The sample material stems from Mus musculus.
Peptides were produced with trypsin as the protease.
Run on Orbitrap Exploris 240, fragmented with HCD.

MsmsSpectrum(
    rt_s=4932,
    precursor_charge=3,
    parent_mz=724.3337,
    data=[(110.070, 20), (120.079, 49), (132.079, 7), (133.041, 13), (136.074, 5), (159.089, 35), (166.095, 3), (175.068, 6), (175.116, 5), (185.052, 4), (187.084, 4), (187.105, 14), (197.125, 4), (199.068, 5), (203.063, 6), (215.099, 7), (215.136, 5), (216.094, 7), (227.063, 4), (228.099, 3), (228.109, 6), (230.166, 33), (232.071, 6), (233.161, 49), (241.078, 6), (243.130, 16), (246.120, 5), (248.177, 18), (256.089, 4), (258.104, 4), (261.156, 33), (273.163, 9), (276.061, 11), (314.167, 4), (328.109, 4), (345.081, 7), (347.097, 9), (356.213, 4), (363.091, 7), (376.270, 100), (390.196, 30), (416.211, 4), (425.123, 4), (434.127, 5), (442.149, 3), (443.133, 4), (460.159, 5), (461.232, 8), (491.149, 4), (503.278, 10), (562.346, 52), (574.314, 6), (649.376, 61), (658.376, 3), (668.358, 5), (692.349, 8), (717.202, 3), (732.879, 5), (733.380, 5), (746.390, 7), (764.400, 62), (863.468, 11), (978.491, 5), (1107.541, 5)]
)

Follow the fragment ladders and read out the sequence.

In neutral form, the 3+ precursor at m/z 724.3337 has a mass of 2169.979 Da.

Starting from water plus a proton (19.018), the y series reads from the C-terminus:
y1 376.270: +357.252 = K(+229.16)
y2 562.346: +186.076 = W
y3 649.376: +87.030 = S
y4 764.400: +115.024 = D
y5 863.468: +99.068 = V
y6 978.491: +115.023 = D
y7 1107.541: +129.050 = E
How far from the last y ion to MH+? 1063.45 = a gap, left open

We read the b series from the N-terminus, starting from a proton (1.007):
b2 261.156: +260.149 = tentatively F + L/I, order unknown
b3 390.196: +129.040 = E
b4 503.278: +113.082 = L/I
b5 574.314: +71.036 = A

b 574.314 plus y 1107.541 differs from the neutral mass plus two protons by 490.14 = a gap, left open

Together the steps give <gap 260.149>ELA<gap 490.14>EDVDSWK[TMT6plex], with each open stretch written as its mass. Mass does not tell L from I, so L stands for either.

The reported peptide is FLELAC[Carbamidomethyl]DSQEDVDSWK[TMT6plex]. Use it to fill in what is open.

Gap 260.149 -> FL (260.152)
Gap 490.14 -> C[Carbamidomethyl]DSQ (490.148)
Peptide mass: 2170.009 Da (calculated).

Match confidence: 0.99
Peak assignments: immonium F at 120.08, immonium C(cam) at 133.04, immonium W at 159.09, internal DS-28 at 175.07, internal DS-18 at 185.05, internal DV-28 at 187.11, internal DS at 203.06, internal DV at 215.10, internal LE-28 at 215.14, internal SQ at 216.09, cleaved tag at 230.17, internal AC[Carbamidomethyl] at 232.07, a2 at 233.16, internal LE at 243.13, internal QE at 258.10, b2 at 261.16, y2-17(2+) at 273.16, internal C[Carbamidomethyl]D at 276.06, internal ELA at 314.17, internal C[Carbamidomethyl]DS-18 at 345.08, internal AC[Carbamidomethyl]D at 347.10, internal LEL at 356.21, internal C[Carbamidomethyl]DS at 363.09, y1 at 376.27, b3 at 390.20, internal AC[Carbamidomethyl]DS at 434.13, internal DSQE at 460.16, internal C[Carbamidomethyl]DSQ at 491.15, b4 at 503.28, y2 at 562.35, b5 at 574.31, y3 at 649.38, y4-18 at 746.39, y4 at 764.40, y5 at 863.47, y6 at 978.49, y7 at 1107.54